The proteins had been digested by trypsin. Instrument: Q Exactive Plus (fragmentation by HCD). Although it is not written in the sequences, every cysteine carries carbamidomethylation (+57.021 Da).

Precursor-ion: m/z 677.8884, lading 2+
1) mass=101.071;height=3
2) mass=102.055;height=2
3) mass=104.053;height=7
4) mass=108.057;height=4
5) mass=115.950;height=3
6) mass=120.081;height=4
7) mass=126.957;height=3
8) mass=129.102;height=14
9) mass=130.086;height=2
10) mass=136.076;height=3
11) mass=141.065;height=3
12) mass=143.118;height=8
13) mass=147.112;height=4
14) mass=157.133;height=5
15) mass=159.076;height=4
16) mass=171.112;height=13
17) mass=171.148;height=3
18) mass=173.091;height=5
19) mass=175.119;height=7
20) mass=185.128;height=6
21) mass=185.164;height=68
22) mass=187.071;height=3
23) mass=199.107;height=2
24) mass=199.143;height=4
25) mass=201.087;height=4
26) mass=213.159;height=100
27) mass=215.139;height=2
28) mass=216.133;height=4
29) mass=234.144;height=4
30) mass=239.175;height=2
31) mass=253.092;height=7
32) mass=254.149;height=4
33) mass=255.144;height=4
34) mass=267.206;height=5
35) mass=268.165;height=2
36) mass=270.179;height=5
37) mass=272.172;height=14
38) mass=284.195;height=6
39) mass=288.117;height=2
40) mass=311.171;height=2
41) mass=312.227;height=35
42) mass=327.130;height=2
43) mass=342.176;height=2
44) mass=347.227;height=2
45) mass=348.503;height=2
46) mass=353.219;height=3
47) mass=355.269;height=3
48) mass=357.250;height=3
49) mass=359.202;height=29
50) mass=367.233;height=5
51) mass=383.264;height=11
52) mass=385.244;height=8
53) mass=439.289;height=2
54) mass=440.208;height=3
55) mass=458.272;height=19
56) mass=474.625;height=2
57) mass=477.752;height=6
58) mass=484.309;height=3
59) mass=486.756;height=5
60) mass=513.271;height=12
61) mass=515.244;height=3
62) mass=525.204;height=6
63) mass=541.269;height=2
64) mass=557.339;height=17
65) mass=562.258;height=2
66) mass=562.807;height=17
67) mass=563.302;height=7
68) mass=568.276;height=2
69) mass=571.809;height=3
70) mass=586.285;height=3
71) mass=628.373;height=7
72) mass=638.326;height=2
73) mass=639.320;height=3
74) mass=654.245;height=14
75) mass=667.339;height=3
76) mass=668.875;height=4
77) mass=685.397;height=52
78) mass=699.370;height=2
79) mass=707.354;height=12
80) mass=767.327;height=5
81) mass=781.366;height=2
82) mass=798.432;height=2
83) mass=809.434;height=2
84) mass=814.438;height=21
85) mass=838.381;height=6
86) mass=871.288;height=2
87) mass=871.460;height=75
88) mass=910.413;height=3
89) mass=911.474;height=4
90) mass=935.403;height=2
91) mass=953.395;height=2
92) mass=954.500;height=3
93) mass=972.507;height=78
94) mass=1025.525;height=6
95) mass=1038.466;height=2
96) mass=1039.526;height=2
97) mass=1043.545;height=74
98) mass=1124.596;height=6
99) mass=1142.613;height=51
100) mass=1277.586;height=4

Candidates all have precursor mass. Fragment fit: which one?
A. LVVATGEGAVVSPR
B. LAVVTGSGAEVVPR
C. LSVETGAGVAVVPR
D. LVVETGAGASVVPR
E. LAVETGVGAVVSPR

A fits best. b and y ions that find a matching peak: 19 for A, 12 for B, 3 for C, 11 for D and 10 for E.

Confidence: firm, 99%
Fragment annotation:
102.06  imm. E
141.07  internal TG-H2O
143.12  internal VA-CO
159.08  internal TG
171.11  internal VA
171.15  internal VV-CO
173.09  internal AT
175.12  y1
185.16  a2
187.07  internal GE
199.14  internal VV
213.16  b2
255.14  y2-NH3
270.18  internal VVA
272.17  y2
288.12  internal TGE
312.23  b3
342.18  y3-NH3
355.27  a4
359.20  y3
383.26  b4
458.27  y4
477.75  y10-H2O 2+
484.31  b5
486.76  y10 2+
513.27  y11-H2O 2+
557.34  y5
562.81  y12-H2O 2+
563.30  y12-NH3 2+
571.81  y12 2+
628.37  y6
668.88  precursor-H2O 2+
685.40  y7
798.43  b9
814.44  y8
871.46  y9
954.50  y10-H2O
972.51  y10
1025.53  y11-H2O
1043.55  y11
1124.60  y12-H2O
1142.61  y12